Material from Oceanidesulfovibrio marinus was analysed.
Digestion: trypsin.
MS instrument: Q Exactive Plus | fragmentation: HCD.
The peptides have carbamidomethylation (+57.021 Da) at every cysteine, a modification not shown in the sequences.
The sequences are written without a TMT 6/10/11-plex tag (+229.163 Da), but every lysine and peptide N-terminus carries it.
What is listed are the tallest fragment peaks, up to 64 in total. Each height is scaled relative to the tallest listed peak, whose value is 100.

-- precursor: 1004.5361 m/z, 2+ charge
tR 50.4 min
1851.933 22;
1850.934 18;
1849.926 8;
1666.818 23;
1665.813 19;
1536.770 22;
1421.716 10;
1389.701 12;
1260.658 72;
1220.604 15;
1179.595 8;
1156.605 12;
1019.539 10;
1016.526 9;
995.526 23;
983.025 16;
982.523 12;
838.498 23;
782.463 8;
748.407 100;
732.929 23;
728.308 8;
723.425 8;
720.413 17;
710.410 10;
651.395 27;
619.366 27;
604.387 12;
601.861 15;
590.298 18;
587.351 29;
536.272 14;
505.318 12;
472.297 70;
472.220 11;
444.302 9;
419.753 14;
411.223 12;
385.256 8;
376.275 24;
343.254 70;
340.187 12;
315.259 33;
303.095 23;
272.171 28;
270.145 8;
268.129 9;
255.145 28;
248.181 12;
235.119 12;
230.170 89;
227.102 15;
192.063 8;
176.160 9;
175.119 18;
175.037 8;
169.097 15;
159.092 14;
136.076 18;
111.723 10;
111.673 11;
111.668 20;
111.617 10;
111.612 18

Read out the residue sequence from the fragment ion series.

Precursor: m/z 1004.5361; charge: 2+; neutral mass: 2007.058 Da.

y ladder, read from the C-terminal end, beginning with water plus a proton (19.018):
y1 175.119: +156.101 = R
y2 272.171: +97.052 = P
y3 385.256: +113.085 = L/I
y5 587.351: +202.095 = a gap that fits A + M, or T + T (order open)
y ion 1260.658: +673.307 = a gap of unknown composition
y ion 1389.701: +129.043 = E
y ion 1536.770: +147.069 = F
y ion 1665.813: +129.043 = E
Interval from the last y ion to the full peptide (MH+): 342.25 = L/I with the terminal +229.16

b ions, from the N-terminus, starting at a proton (1.007):
b1 343.254: +342.247 = L/I with the terminal +229.16
b2 472.297: +129.043 = E
b3 619.366: +147.069 = F
b4 748.407: +129.041 = E
b ion 1016.526: +268.119 = a gap that fits H + M (order open)
b ion 1179.595: +163.069 = Y
b ion 1421.716: +242.121 = a gap that fits E + L/I, or N + Q (order open)

That gives LEFE[268.119]Y[242.121][202.095]LPR; these steps do not settle the rest. L is written for L/I.

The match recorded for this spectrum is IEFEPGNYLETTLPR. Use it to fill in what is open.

Gap 268.119 -> PGN (268.117)
Gap 242.121 -> LE (242.127)
Gap 202.095 -> TT (202.095)
Whole peptide: calculated 2007.052 Da, measured 2007.058.

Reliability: 0.99
Identified fragments: {"b4": 748.407, "tag ion": 230.170, "y11": 1260.658, "b1": 343.254, "b2": 472.297, "a1": 315.259, "y5": 587.351, "y2": 272.171, "y2-17": 255.145, "b3": 619.366, "parent-18^2": 995.526, "y14 isotope": 1666.818, "y13": 1536.770, "y14": 1665.813, "y1": 175.119, "imm Y": 136.076, "a4": 720.413, "internal EP": 227.102, "y12": 1389.701, "b10": 1421.716, "b7": 1016.526, "a2": 444.302, "y3": 385.256, "b8": 1179.595}